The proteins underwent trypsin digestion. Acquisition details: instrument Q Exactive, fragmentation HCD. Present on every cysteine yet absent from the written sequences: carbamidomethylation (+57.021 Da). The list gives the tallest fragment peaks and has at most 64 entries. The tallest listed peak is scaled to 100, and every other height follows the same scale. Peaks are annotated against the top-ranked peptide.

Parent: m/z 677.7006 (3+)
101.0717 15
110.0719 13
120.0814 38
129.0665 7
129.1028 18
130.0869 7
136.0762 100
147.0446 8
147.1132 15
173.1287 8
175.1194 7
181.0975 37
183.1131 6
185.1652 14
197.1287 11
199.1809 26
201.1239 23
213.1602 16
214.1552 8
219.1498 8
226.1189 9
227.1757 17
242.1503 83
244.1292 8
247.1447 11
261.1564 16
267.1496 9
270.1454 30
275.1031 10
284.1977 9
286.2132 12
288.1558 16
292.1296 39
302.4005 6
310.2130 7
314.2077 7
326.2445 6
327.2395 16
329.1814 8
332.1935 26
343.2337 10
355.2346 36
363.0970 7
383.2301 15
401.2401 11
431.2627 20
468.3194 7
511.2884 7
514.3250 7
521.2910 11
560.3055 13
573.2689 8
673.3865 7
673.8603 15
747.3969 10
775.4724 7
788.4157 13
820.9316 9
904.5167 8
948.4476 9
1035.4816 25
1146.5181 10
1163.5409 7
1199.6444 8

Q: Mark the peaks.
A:
| m/z | ion |
|---|---|
| 147.1132 | y1 |
| 261.1564 | y2 |
| 332.1935 | y3 |
| 431.2627 | y4 |
| 560.3055 | y5 |
| 673.3865 | y6 |
| 788.4157 | y7 |
| 948.4476 | y8 |
| 1035.4816 | y9 |
| 1163.5409 | y10 |
| 129.0665 | b2 |
| 242.1503 | b3 |
| 355.2346 | b4 |
| 468.3194 | b5 |
| 129.1028 | y1-H2O |
| 130.0869 | y1-NH3 |
| 244.1292 | y2-NH3 |
| 1146.5181 | y10-NH3 |
| 573.2689 | y10-H2O++ |
| 101.0717 | a2 |
| 214.1552 | a3 |
| 327.2395 | a4 |
| 270.1454 | int(LSS-H2O) |
| 288.1558 | int(LSS) |
| 314.2077 | int(ILS) |
| 329.1814 | int(LQS) |
| 363.0970 | int(SCD) |
| 401.2401 | int(ILSS) |

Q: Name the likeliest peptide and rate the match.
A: GAIILSSLLQSCDLEVANK
Assignment confidence: 0.99

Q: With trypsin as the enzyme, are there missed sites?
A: Zero missed sites.

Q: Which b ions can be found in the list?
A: b2, b3, b4 and b5.